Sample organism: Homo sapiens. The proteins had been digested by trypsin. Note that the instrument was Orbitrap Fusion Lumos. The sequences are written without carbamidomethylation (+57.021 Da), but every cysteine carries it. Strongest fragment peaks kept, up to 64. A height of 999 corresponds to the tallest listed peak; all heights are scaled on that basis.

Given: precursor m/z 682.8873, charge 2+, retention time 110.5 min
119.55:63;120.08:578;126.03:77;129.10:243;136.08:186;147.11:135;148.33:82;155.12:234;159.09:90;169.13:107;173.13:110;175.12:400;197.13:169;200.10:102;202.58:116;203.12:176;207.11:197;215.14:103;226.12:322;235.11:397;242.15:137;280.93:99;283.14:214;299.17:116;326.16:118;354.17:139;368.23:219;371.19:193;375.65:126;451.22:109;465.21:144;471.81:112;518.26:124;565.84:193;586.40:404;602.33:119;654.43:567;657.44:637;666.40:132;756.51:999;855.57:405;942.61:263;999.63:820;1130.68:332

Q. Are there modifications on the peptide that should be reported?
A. Negative.

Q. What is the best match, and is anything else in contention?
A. FSMGSVVAGLLKR [99%]

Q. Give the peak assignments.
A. 756.51 -> y7; 999.63 -> y10; 657.44 -> y6; 120.08 -> imm(F); 855.57 -> y8; 586.40 -> y5; 175.12 -> y1; 235.11 -> b2; 1130.68 -> y11; 942.61 -> y9; 207.11 -> a2; 565.84 -> y11 2+; 242.15 -> internal AGL; 471.81 -> y9 2+

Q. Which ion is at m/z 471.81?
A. At m/z 471.81: y9 2+, corresponding to the last 9 residues (SVVAGLLKR), charge 2+.

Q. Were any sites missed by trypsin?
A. 1 skipped, after K12.

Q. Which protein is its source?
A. Complex I assembly factor ACAD9, mitochondrial (ACAD9, Q9H845), residues 305 to 317.